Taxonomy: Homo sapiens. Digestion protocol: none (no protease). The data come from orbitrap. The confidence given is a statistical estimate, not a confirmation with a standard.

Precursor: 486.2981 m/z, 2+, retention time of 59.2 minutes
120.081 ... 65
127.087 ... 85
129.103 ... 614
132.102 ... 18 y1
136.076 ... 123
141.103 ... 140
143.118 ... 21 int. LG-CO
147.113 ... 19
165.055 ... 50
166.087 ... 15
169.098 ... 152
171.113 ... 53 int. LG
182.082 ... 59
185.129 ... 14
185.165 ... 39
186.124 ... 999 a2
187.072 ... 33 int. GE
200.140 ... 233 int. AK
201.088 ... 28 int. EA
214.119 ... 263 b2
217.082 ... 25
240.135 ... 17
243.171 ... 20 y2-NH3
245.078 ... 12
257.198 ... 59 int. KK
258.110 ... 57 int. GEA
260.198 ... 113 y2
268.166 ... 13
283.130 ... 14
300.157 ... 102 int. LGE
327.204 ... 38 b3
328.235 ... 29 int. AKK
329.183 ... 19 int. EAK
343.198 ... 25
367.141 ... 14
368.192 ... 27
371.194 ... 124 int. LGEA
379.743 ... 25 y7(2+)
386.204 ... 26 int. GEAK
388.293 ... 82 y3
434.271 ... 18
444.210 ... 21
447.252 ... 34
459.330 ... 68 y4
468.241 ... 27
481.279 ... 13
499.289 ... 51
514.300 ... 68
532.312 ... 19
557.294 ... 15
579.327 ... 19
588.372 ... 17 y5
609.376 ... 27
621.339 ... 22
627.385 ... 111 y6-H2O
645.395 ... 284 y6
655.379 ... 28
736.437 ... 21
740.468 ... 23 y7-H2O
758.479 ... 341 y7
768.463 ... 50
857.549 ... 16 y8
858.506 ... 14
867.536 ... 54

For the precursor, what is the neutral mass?
970.582 Da, the result of (m/z minus 1.00728) times 2.

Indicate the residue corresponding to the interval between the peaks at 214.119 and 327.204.
Gap of 113.085 observed, consistent with residue mass 113.084 for leucine or isoleucine (L/I).

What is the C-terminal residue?
Leucine or isoleucine (L/I).

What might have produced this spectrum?
- NVLGEAKKL 99%

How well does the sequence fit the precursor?
Theoretical m/z = 486.2978, thus error = +0.5 ppm.